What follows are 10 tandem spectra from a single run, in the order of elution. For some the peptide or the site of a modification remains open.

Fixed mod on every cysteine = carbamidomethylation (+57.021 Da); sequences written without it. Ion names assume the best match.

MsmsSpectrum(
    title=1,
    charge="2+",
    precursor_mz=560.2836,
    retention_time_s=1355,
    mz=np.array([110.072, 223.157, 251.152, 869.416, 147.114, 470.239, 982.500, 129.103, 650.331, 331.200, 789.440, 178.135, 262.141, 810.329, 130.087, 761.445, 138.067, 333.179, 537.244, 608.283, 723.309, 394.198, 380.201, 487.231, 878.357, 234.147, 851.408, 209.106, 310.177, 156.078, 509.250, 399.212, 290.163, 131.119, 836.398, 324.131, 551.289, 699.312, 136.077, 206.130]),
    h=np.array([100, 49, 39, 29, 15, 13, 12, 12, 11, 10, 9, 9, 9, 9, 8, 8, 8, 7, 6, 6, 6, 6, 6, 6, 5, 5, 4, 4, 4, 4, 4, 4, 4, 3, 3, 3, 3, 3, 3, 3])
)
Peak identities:
H immonium	110.072
a2	223.157
b2	251.152
y8	869.416
y1	147.114
y4	470.239
y9	982.500
y1-18	129.103
b6	650.331
y2	262.141
y1-17	130.087
y3	333.179
b7^2+	394.198
b9^2+	487.231
y8-18	851.408
int. HA	209.106
b3-18	290.163
int. DHA	324.131
y6	699.312
Best candidate: HLGLNDHADK (very high)
PTMs: none

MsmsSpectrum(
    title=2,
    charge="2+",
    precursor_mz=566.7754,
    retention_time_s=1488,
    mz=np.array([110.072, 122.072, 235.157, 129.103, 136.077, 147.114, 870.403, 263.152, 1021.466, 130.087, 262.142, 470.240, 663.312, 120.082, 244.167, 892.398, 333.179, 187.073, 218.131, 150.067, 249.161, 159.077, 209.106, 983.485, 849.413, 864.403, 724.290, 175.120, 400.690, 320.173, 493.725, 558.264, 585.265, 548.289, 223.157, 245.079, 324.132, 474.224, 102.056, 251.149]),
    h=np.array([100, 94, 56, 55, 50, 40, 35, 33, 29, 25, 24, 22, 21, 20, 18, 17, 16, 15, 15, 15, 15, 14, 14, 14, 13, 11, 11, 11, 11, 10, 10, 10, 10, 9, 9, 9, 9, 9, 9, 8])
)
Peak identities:
H immonium	110.072
y1-18	129.103
y1	147.114
y1-17	130.087
y2	262.142
y4	470.240
b6	663.312
F immonium	120.082
y3	333.179
b7^2+	400.690
b9^2+	493.725
prec-17^2+	558.264
int. HAD	324.132
Best candidate: QKDFGSHADK (high)
PTMs: none

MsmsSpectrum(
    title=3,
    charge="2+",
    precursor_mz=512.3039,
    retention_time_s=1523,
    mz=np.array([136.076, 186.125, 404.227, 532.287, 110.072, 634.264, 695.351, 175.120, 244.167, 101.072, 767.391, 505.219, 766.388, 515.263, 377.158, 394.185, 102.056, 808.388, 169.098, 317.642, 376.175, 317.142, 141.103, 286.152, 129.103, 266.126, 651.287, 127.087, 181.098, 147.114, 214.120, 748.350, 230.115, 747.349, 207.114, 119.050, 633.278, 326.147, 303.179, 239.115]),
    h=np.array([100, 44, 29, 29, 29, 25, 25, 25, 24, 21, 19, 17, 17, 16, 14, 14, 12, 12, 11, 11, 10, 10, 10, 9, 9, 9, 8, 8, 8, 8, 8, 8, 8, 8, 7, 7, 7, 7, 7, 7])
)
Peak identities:
H immonium	110.072
y1	175.120
Best candidate: ITTVVTHPR (low)

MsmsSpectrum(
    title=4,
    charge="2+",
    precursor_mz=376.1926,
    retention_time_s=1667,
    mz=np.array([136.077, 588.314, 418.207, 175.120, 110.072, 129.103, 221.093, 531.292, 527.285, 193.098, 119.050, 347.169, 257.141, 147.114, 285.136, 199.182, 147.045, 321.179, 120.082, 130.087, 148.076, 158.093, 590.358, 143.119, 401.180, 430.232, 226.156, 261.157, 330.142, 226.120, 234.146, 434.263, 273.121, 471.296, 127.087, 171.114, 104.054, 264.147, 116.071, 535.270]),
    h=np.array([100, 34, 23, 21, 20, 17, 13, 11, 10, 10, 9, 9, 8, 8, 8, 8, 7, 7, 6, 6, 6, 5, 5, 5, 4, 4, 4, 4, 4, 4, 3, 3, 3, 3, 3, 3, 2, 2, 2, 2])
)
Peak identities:
Y immonium	136.077
y6	588.314
y4	418.207
y1	175.120
b2	221.093
y5	531.292
a2	193.098
y3	347.169
y5-18^2+	257.141
y1-17	158.093
int. GL-28	143.119
y4-17	401.180
y3-17	330.142
y2-17	273.121
int. GL	171.114
Best candidate: YGLAGDR (very high)
PTMs: none

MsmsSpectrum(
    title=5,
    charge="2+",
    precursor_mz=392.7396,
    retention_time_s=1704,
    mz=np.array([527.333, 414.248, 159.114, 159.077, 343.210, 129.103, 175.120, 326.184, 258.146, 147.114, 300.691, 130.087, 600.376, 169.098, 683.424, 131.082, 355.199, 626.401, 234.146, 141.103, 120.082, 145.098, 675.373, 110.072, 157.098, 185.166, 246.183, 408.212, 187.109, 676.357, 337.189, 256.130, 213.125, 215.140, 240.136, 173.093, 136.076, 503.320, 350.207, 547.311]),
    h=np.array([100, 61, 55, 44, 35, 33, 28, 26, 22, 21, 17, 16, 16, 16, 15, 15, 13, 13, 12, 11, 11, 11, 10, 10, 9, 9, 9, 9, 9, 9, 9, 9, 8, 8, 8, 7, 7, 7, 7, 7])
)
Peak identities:
y5	527.333
y4	414.248
b2	159.077
y3	343.210
int. GV-28	129.103
y1	175.120
y3-17	326.184
b3	258.146
int. AP	169.098
y7	683.424
a2	131.082
y6	626.401
int. AP-28	141.103
int. GV	157.098
b3-18	240.136
Best candidate: TGVLAPAR (very high)
PTMs: none

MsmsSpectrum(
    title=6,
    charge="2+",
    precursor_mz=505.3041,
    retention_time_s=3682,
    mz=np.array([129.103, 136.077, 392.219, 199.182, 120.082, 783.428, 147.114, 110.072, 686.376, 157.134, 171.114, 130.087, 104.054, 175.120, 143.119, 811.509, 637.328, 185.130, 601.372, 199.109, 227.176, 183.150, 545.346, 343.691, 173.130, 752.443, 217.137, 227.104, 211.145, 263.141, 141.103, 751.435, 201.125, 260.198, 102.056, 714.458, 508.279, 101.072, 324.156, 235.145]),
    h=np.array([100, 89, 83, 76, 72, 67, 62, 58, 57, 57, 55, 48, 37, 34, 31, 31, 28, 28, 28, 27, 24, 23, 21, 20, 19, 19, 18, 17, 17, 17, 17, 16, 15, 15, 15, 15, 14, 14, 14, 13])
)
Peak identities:
y1-18	129.103
y7^2+	392.219
a2	199.182
y7	783.428
y1	147.114
y6	686.376
y1-17	130.087
b2	227.176
y6^2+	343.691
E immonium	102.056
int. PPELA	508.279
int. PPE	324.156
Best candidate: ILPPELAEK (high)
PTMs: none

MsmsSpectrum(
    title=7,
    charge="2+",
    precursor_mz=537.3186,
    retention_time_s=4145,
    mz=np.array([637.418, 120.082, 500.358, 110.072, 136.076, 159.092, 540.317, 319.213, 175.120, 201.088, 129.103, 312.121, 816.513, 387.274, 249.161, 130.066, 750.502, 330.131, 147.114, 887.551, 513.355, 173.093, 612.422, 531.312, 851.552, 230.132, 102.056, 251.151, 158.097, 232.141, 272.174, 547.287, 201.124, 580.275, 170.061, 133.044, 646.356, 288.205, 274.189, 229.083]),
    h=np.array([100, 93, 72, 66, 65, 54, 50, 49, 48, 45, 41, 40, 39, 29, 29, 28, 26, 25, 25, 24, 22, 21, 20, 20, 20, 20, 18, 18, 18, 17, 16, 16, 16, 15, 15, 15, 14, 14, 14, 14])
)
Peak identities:
F immonium	120.082
W immonium	159.092
y1	175.120
y7	816.513
y8	887.551
y4	513.355
y5	612.422
a2	230.132
y2	272.174
Best candidate: WAGFVIKPR (very high)
PTMs: none

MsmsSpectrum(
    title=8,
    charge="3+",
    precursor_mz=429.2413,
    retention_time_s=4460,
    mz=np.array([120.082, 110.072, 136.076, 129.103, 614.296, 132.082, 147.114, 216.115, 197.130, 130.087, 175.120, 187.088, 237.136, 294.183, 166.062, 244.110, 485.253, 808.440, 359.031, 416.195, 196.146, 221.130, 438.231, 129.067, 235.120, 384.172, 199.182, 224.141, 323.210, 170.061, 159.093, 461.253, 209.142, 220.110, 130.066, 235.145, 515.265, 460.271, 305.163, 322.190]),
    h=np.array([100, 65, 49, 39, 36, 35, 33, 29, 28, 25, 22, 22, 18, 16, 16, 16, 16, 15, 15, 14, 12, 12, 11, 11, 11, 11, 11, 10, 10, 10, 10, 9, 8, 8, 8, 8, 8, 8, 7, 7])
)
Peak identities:
F immonium	120.082
H immonium	110.072
y1-18	129.103
y1	147.114
y3^2+	197.130
y1-17	130.087
int. VH	237.136
y2	294.183
y7	808.440
int. PGFN	416.195
b8-18^2+	438.231
int. HP	235.120
b2-18	224.141
b3-18	323.210
b4-17	461.253
int. PGFNV	515.265
b4-18	460.271
Best candidate: QIVHPGFNVFK (high)
PTMs: none

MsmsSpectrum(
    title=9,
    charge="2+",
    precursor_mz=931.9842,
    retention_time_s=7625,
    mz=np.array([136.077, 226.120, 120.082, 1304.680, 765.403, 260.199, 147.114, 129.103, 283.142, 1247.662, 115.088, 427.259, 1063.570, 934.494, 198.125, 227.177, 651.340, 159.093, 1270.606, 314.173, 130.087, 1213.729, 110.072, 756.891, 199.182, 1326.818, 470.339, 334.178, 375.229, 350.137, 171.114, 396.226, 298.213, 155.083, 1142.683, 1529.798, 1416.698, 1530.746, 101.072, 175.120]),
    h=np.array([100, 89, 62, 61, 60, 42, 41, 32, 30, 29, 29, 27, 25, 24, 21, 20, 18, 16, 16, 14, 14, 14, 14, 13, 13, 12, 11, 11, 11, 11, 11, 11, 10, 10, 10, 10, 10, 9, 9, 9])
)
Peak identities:
Y immonium	136.077
int. PQ	226.120
F immonium	120.082
y12	1304.680
y14^2+	765.403
y2	260.199
y1	147.114
y1-18	129.103
int. PQG	283.142
y11	1247.662
y9	1063.570
int. PQ-28	198.125
y5	651.340
y1-17	130.087
y14-17^2+	756.891
b3	334.178
y3	375.229
b2	171.114
int. GP	155.083
y14	1529.798
Q immonium	101.072
Best candidate: IGYPQGPSPTTLFEDIK (very high)
PTMs: none

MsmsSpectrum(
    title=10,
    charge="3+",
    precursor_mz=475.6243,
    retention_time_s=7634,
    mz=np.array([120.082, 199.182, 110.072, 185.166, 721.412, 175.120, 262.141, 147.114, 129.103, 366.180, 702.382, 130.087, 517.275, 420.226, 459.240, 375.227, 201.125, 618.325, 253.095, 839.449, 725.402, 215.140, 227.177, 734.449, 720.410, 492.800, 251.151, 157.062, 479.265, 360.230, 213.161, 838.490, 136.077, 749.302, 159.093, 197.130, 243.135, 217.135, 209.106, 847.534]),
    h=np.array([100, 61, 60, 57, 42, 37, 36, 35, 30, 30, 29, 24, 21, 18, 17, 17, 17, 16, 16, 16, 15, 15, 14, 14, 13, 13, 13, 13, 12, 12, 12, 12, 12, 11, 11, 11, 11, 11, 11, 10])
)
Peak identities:
F immonium	120.082
int. II-28	199.182
H immonium	110.072
a2	185.166
y2	262.141
y1	147.114
y1-18	129.103
int. IDH	366.180
y1-17	130.087
y3	375.227
int. DH	253.095
int. II	227.177
y6	734.449
y8^2+	492.800
int. HL	251.151
int. IIDH	479.265
int. LFV	360.230
b2	213.161
b7	838.490
y7	847.534
Best candidate: VIIDHLFVIIDK (very high)
PTMs: none

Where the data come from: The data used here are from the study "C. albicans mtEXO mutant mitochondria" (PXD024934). Organism: Candida albicans. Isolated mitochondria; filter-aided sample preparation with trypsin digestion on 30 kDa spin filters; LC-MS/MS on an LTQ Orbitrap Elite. Sample conditions: material: isolated mitochondria; extract: FASP trypsin digest. Peptides were produced with trypsin as the protease. The spectra come from LTQ Orbitrap Elite, and fragmentation was by HCD.